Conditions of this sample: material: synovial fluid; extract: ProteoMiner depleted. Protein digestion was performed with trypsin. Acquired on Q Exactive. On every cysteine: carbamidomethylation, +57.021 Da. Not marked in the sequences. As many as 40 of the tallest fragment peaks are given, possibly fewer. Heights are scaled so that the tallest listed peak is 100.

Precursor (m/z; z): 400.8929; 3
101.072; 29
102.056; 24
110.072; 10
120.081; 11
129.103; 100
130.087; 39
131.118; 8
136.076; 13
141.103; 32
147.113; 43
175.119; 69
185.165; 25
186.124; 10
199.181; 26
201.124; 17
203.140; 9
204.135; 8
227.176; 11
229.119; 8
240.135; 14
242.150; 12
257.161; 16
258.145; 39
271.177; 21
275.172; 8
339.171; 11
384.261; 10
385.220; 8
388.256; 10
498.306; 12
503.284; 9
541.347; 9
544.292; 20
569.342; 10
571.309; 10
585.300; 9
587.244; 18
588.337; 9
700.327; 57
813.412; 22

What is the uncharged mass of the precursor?
Using (m/z − 1.00728) × 3, the mass is 1199.657 Da.

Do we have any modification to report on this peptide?
The answer is no.

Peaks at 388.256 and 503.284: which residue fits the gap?
With a residue mass of 115.027, aspartate (D) matches the gap of 115.028.

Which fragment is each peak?
147.113 y1 +K | 275.172 y2 +Q | 388.256 y3 +L | 503.284 y4 +D | 544.292 y9++ | 227.176 b2 +LL | 498.306 b4 +RD | 569.342 b5 +A | 813.412 b7 +ED | 129.103 y1-H2O | 130.087 y1-NH3 | 257.161 y2-H2O | 258.145 y2-NH3 | 199.181 a2 | 541.347 a5 | 385.220 internal LRD | 101.072 imm Q | 102.056 imm E

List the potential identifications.
LLRDAEDLQK 99%

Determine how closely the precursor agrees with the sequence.
That is an error of +4.9 ppm, since the calculated m/z is 400.8909.